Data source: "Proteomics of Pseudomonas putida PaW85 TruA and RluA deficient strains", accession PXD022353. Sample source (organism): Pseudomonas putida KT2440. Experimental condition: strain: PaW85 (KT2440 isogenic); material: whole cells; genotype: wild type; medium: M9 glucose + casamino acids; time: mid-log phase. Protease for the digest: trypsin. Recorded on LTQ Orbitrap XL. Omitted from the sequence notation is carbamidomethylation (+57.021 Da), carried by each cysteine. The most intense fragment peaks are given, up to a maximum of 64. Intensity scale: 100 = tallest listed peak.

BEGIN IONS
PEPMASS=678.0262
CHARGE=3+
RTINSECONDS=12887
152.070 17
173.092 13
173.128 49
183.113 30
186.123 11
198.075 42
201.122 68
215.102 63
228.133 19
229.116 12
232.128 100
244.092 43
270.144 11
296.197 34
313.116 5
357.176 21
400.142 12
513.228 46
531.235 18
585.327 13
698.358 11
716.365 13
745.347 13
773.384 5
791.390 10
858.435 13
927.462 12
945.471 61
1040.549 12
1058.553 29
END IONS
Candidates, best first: {"VTLSTTMGPGLVIDQSSLNV": "good"}
Calculated mass: 2031.0558 Da
Explained intensity: 74%
Cleavages seen: 5 of 19
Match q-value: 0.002
Source protein: Large ribosomal subunit protein uL1 (rplA, Q88QP4)
Protein's organism: Pseudomonas putida
Order not shown by the fragments: V1-T2, L3-G8, P9-G10, V12-L18, N19-V20
Peaks accounted for: 173.13 = a2, 183.11 = b2-H2O, 201.12 = b2, 215.10 = y2-NH3, 228.13 = internal LN, 229.12 = internal ID, 232.13 = y2, 244.09 = internal DQ, 296.20 = b3-H2O, 357.18 = internal IDQ, 585.33 = b6-H2O, 716.37 = b7-H2O, 773.38 = b8-H2O, 791.39 = b8, 927.46 = b10-H2O, 945.47 = b10, 1040.55 = b11-H2O, 1058.55 = b11